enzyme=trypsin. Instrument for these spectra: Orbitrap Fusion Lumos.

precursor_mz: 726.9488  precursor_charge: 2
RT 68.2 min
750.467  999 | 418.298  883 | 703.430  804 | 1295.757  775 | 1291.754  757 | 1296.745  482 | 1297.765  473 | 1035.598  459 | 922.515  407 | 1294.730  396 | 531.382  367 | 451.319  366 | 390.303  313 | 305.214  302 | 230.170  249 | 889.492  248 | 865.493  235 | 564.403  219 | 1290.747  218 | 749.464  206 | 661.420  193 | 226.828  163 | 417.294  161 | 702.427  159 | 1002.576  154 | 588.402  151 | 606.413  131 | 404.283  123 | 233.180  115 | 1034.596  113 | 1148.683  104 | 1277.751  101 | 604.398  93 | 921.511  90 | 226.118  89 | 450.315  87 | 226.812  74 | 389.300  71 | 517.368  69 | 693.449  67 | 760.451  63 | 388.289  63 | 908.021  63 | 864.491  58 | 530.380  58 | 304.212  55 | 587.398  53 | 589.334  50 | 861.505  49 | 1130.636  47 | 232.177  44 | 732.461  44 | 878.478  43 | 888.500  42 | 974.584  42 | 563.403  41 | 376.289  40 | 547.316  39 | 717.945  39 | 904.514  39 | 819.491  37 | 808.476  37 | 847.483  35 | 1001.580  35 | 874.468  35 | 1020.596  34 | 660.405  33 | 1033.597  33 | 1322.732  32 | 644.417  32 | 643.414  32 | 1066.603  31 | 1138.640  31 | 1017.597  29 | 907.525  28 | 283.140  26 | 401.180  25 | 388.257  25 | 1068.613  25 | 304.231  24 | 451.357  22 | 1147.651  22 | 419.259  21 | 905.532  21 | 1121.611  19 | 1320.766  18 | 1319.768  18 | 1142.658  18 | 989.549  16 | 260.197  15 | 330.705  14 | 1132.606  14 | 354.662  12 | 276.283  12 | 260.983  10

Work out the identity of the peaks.
* 451.319 = y1 +K[TMTpro]
* 564.403 = y2 +L
* 693.449 = y3 +E
* 750.467 = y4 +G
* 865.493 = y5 +N[Deamidated]
* 922.515 = y6 +G
* 1035.598 = y7 +L
* 418.298 = b1 +[TMTpro]-I
* 531.382 = b2 +L
* 588.402 = b3 +G
* 703.430 = b4 +N[Deamidated]
* 760.451 = b5 +G
* 889.492 = b6 +E
* 1002.576 = b7 +L
* 732.461 = y4-H2O
* 847.483 = y5-H2O
* 1017.597 = y7-H2O
* 390.303 = a1
* 974.584 = a7
* 717.945 = precursor-H2O^2
* 305.214 = tag ion

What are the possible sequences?
[TMTpro]-ILGN[Deamidated]GELK[TMTpro] - 99%